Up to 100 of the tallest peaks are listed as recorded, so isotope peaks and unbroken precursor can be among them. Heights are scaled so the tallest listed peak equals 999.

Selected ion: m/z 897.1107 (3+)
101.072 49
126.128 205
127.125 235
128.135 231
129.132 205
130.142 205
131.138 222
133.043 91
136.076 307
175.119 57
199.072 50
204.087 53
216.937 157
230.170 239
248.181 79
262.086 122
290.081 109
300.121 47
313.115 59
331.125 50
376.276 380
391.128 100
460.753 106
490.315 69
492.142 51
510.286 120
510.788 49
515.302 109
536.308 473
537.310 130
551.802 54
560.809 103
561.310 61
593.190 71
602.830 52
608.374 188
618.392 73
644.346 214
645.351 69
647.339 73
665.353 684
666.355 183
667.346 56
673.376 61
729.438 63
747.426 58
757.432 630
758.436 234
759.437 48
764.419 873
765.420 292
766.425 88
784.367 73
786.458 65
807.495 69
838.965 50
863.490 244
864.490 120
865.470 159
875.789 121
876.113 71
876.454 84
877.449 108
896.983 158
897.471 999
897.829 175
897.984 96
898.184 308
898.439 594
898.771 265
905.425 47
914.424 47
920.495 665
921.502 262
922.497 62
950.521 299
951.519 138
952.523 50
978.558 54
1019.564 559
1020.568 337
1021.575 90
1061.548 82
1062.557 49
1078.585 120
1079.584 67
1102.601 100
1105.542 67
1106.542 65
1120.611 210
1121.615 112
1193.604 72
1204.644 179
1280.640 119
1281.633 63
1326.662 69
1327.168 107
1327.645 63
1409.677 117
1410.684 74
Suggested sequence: (+229.16)-AVDEIYVTC(+57.02)ESDQSVVEC(+57.02)K(+229.16)
Probability: 99%
Mods: a TMT 6/10/11-plex tag on the N-terminus, carbamidomethylation on C9, carbamidomethylation on C18 and a TMT 6/10/11-plex tag on K19
Order taken from the database: A1-D3
Assignments: immonium Q (101.072) | reporter (126.128) | reporter (127.125) | reporter (128.135) | reporter (129.132) | reporter (130.142) | reporter (131.138) | immonium C(cam) (133.043) | immonium Y (136.076) | cleaved tag (230.170) | internal-TC(+57.02) (262.086) | internal-C(+57.02)E (290.081) | internal-SDQ-H2O (313.115) | internal-SDQ (331.125) | y1 (376.276) | internal-TC(+57.02)E (391.128) | internal-C(+57.02)ESD (492.142) | b3 (515.302) | y2 (536.308) | y2 13C (537.310) | b4 (644.346) | b4 13C (645.351) | y3-H2O (647.339) | y3 (665.353) | y3 13C (666.355) | a5 (729.438) | b5 (757.432) | b5 13C (758.436) | b5 13C2 (759.437) | y4 (764.419) | y4 13C (765.420) | y4 13C2 (766.425) | y5 (863.490) | y5 13C (864.490) | b6 (920.495) | b6 13C (921.502) | b6 13C2 (922.497) | y6 (950.521) | y6 13C (951.519) | y6 13C2 (952.523) | b7 (1019.564) | b7 13C (1020.568) | b7 13C2 (1021.575) | y7-NH3 (1061.548) | y7-NH3 13C (1062.557) | y7 (1078.585) | y7 13C (1079.584) | b8-H2O (1102.601) | b8 (1120.611) | b8 13C (1121.615) | y8 (1193.604) | b9 (1280.640) | b9 13C (1281.633) | b10 (1409.677) | b10 13C (1410.684)

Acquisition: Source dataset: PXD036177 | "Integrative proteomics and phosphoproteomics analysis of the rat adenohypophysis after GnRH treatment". The sample was taken from Rattus norvegicus. The sample: material: adenohypophysis; multiplexed conditions: negative control and GnRH (gonadorelin) treated. For digestion, trypsin was used. Instrument = Q Exactive HF; fragmentation = HCD.